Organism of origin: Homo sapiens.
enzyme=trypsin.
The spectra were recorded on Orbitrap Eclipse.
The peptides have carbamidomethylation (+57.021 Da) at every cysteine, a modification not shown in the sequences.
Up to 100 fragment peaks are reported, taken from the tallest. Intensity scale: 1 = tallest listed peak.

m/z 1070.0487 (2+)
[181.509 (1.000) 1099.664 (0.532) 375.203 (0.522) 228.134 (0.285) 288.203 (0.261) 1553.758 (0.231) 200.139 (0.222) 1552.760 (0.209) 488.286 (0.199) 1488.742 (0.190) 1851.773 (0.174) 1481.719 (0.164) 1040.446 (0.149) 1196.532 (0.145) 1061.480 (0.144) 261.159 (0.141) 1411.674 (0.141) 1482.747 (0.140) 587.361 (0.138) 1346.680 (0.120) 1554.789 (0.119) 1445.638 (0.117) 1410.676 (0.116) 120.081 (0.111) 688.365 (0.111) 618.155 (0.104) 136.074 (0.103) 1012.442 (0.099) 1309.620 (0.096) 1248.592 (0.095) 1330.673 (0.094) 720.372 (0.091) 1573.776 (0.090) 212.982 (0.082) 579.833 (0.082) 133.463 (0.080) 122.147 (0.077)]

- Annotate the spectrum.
    1040.45 y(9)
  1196.53 y(10)
  1309.62 y(11)
  1410.68 y(12)
  1481.72 y(13)
  1552.76 y(14)
  228.13 b(2)
  375.20 b(3)
  488.29 b(4)
  587.36 b(5)
  1099.66 b(10)
  1346.68 y(12)-CH4SO
  1488.74 y(14)-CH4SO
  200.14 a(2)
  261.16 int. IF
  120.08 imm. F
  1411.67 y(12) iso1
  1553.76 y(14) iso1

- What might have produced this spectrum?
  NIFLVAATLRPETM(ox)FGQTN (prob. 0.99)

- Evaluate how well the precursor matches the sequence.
  -0.1 ppm, based on a calculated m/z of 1070.0488.

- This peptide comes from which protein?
  Leucine--tRNA ligase, cytoplasmic (LARS1, Q9P2J5), residues 286 to 304.

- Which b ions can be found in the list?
  b2, b3, b4, b5 and b10.

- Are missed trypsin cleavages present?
  No.